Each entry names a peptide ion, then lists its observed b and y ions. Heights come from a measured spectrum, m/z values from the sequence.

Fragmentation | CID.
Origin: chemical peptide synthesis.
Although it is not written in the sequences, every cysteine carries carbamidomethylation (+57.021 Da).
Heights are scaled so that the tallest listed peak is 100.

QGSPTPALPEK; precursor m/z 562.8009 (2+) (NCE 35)
186.087(10%) = b2;273.119(15%) = b3;
276.155(1%) = y2;373.208(91%) = y3;
426.745(28%) = y8++;470.261(17%) = y9++;
471.220(7%) = b5;486.292(10%) = y4;
498.772(2%) = y10++;557.329(3%) = y5;
639.310(1%) = b7;654.382(100%) = y6;
752.394(19%) = b8;755.430(6%) = y7;
849.446(1%) = b9;852.483(63%) = y8;
939.515(9%) = y9;978.489(3%) = b10;
996.536(3%) = y10

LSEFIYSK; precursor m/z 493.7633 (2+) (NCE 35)
201.123(28%) = b2;234.145(10%) = y2;
330.166(5%) = b3;397.208(29%) = y3;
437.221(4%) = y7++;477.234(10%) = b4;
510.292(16%) = y4;590.318(9%) = b5;
657.361(43%) = y5;753.382(4%) = b6;
786.403(100%) = y6;840.414(2%) = b7;
873.435(36%) = y7

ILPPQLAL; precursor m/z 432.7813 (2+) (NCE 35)
132.102(13%) = y1;203.139(19%) = y2;
227.175(43%) = b2;316.223(22%) = y3;
324.228(13%) = b3;421.281(15%) = b4;
541.334(11%) = y5;549.340(24%) = b5;
638.387(46%) = y6;662.424(52%) = b6;
733.461(100%) = b7

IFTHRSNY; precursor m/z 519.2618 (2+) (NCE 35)
182.081(4%) = y1;261.160(21%) = b2;
296.124(2%) = y2;338.662(11%) = y5++;
362.207(10%) = b3;371.703(5%) = b6++;
383.156(2%) = y3;389.186(85%) = y6++;
428.725(33%) = b7++;462.720(56%) = y7++;
499.266(5%) = b4;539.257(22%) = y4;
655.367(8%) = b5;676.316(36%) = y5;
742.399(4%) = b6;777.364(100%) = y6;
856.442(3%) = b7;924.432(7%) = y7

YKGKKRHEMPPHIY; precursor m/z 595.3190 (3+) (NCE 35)
292.166(2%) = b2;295.165(4%) = y2;
449.772(2%) = b7++;477.282(1%) = b4;
514.293(2%) = b8++;529.277(3%) = y4;
579.814(5%) = b9++;626.330(4%) = y5;
628.340(2%) = b10++;654.338(3%) = y10++;
676.866(4%) = b11++;718.385(2%) = y11++;
745.396(100%) = b12++;746.896(31%) = y12++;
757.370(1%) = y6;801.938(9%) = b13++;
810.943(2%) = y13++

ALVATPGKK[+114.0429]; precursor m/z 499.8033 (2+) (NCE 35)
185.128(10%) = b2;261.156(5%) = y1;
272.166(3%) = y4++;284.197(23%) = b3;
322.690(5%) = y5++;355.234(19%) = b4;
358.208(2%) = y6++;369.729(1%) = b8++;
389.251(2%) = y2;407.743(25%) = y7++;
446.272(3%) = y3;456.282(48%) = b5;
464.285(6%) = y8++;543.325(100%) = y4;
553.334(1%) = b6;644.373(38%) = y5;
715.410(40%) = y6;738.451(4%) = b8;
814.478(17%) = y7

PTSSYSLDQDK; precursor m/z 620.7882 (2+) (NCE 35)
199.108(11%) = b2;262.140(3%) = y2;
286.140(2%) = b3;373.172(12%) = b4;
390.198(13%) = y3;505.225(17%) = y4;
536.235(7%) = b5;572.262(3%) = y10++;
705.341(47%) = y6;736.351(3%) = b7;
851.378(17%) = b8;868.405(28%) = y7;
955.437(23%) = y8;979.437(2%) = b9;
1042.469(100%) = y9;1094.464(9%) = b10;
1143.516(23%) = y10

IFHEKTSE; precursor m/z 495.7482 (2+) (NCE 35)
148.060(3%) = y1;235.092(3%) = y2;
261.160(10%) = b2;336.140(3%) = y3;
365.672(100%) = y6++;398.219(11%) = b3;
422.222(10%) = b7++;439.206(20%) = y7++;
464.235(8%) = y4;527.261(2%) = b4;
593.278(14%) = y5;655.356(2%) = b5;
730.337(36%) = y6;756.404(2%) = b6;
843.436(3%) = b7;877.405(3%) = y7

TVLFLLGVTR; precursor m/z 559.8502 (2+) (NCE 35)
175.119(2%) = y1;201.123(18%) = b2;
276.167(17%) = y2;314.207(12%) = b3;
329.716(1%) = y6++;375.235(18%) = y3;
403.250(2%) = y7++;432.257(100%) = y4;
459.792(32%) = y8++;461.276(20%) = b4;
509.326(5%) = y9++;545.341(53%) = y5;
574.360(14%) = b5;658.425(30%) = y6;
687.444(56%) = b6;744.465(15%) = b7;
805.493(39%) = y7;843.534(13%) = b8;
918.577(81%) = y8;944.582(5%) = b9

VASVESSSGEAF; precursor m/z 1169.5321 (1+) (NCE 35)
486.256(2%) = b5;573.288(2%) = b6;
597.251(8%) = y6;660.320(6%) = b7;
684.284(19%) = y7;747.352(11%) = b8;
804.373(7%) = b9;813.326(10%) = y8;
912.395(2%) = y9;933.416(64%) = b10;
999.427(7%) = y10;1004.453(100%) = b11

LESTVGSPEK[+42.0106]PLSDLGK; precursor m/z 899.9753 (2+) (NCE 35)
317.218(3%) = y3;330.166(2%) = b3;
431.214(1%) = b4;432.245(3%) = y4;
519.277(8%) = y5;530.282(8%) = b5;
563.311(3%) = y10++;587.304(2%) = b6;
632.361(1%) = y6;674.336(7%) = b7;
684.872(2%) = y13++;729.414(62%) = y7;
735.396(5%) = y14++;771.388(2%) = b8;
778.912(16%) = y15++;1028.562(2%) = y9;
1070.536(16%) = b10;1125.615(100%) = y10;
1212.647(21%) = y11;1269.668(91%) = y12;
1280.673(7%) = b12;1367.705(2%) = b13;
1368.737(10%) = y13;1469.785(1%) = y14;
1482.732(4%) = b14;1556.817(2%) = y15;
1595.816(5%) = b15;1652.838(2%) = b16

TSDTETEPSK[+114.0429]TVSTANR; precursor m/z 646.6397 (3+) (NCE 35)
189.087(1%) = b2;289.162(1%) = y2;
304.114(2%) = b3;360.199(6%) = y3;
405.162(3%) = b4;461.247(13%) = y4;
495.770(3%) = y8++;534.204(6%) = b5;
539.286(1%) = y9++;548.279(100%) = y5;
587.812(45%) = y10++;595.762(4%) = b10++;
635.252(31%) = b6;695.820(15%) = b12++;
702.857(24%) = y12++;739.336(5%) = b13++;
748.395(11%) = y7;764.294(22%) = b7;
767.379(11%) = y13++;817.903(10%) = y14++;
825.379(1%) = b15++;875.416(27%) = y15++;
918.932(5%) = y16++;948.379(1%) = b9;
1174.617(1%) = y10

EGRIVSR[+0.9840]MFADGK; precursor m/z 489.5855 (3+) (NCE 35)
204.134(8%) = y2;269.137(2%) = y5++;
319.161(1%) = y3;334.657(1%) = y6++;
390.198(13%) = y4;413.200(10%) = y7++;
456.257(100%) = b4;456.716(38%) = y8++;
465.745(2%) = b8++;506.250(44%) = y9++;
537.267(13%) = y5;539.279(7%) = b9++;
562.792(65%) = y10++;632.311(9%) = b11++;
640.843(1%) = y11++;668.307(7%) = y6;
669.353(4%) = y12++;912.424(3%) = y8